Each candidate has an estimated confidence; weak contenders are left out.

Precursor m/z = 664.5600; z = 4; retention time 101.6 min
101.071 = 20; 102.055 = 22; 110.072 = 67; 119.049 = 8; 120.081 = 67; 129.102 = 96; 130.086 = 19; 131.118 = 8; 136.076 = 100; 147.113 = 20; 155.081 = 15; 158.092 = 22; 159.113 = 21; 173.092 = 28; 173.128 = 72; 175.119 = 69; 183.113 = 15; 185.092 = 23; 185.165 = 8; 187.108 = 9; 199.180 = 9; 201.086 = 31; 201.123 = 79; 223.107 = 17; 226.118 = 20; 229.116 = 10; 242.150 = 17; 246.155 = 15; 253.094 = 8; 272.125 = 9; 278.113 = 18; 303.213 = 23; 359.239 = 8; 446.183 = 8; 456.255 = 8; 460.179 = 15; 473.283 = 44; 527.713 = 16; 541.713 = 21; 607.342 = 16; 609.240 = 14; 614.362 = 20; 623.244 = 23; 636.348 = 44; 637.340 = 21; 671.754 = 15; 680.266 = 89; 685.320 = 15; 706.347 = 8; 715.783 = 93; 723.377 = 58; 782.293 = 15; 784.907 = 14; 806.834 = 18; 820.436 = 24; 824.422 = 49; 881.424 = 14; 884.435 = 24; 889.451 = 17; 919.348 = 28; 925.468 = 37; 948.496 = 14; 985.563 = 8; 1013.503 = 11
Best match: AEAEHDEHYYNAISVTTSYNLAR with an M+1 precursor (confidence 90%)
Monoisotopic mass: 2653.2045 Da
Bonds covered: 17 of 22
Peak assignments: 102.055 (imm E), 110.072 (imm H), 136.076 (imm Y), 158.092 (y1-NH3), 159.113 (internal-SV-CO), 173.092 (a2), 173.128 (internal-IS-CO), 175.119 (y1), 183.113 (internal-IS-H2O), 187.108 (internal-SV), 201.086 (b2), 201.123 (internal-IS), 246.155 (y2), 253.094 (internal-HD), 272.125 (b3), 278.113 (internal-YN), 359.239 (y3), 456.255 (y4-NH3), 460.179 (b8++), 473.283 (y4), 541.713 (b9++), 623.244 (b10++), 636.348 (y5), 671.754 (b11-NH3++), 680.266 (b11++), 706.347 (y18+++), 715.783 (b12++), 723.377 (y6), 782.293 (b7), 806.834 (b14-H2O++), 824.422 (y7), 919.348 (b8), 925.468 (y8)

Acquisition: This one is from Homo sapiens. Experimental condition: material: fibroblast cells; treatment: interleukin 1-beta; extract: nuclear protein fraction; method: data-dependent LC-MS/MS, Q Exactive, label-free. The protease here was trypsin. Fragmentation = HCD.